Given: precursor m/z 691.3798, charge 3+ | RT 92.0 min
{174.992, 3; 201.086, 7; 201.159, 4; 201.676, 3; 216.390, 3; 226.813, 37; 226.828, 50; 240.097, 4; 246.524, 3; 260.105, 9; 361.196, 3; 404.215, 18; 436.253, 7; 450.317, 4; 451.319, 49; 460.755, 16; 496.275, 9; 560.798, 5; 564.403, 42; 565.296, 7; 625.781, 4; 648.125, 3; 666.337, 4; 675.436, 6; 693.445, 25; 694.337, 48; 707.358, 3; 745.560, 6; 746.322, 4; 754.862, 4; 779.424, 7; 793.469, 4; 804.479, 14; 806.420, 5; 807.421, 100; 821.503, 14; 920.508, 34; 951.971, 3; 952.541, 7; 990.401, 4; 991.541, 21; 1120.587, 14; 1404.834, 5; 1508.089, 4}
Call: [TMTpro]-MEELLAEMQELK[TMTpro]
Posterior probability: 99%
Calculated mass: 2071.1190 Da; Precursor mass error: -0.7 ppm; Matched intensity: 66%; Cleavages seen: 11 of 11; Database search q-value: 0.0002; Source protein: Uncharacterized protein (Bd3018, Q6MIX7); Stretches of unproven order: none
Matched peaks: 201.086 int AE, 260.105 int MQ, 436.253 b1, 451.319 y1, 564.403 y2, 565.296 b2, 666.337 a3, 675.436 y3-H2O, 693.445 y3, 694.337 b3, 779.424 a4, 804.479 y4-NH3, 807.421 b4, 821.503 y4, 920.508 b5, 952.541 y5, 991.541 b6, 1120.587 b7

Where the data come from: Sample organism: Bdellovibrio bacteriovorus HD100. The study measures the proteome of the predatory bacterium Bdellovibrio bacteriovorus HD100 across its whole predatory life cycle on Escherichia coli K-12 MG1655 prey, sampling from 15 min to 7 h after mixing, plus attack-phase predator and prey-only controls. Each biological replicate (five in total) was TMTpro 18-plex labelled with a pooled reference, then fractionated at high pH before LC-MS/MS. Recorded for this sample: strain: HD100 and K-12 MG1655; material: cell pellet; genotype: wild type; medium: Ca/HEPES buffer. Proteolysis was carried out with trypsin. Analysis was carried out on Orbitrap Fusion Lumos.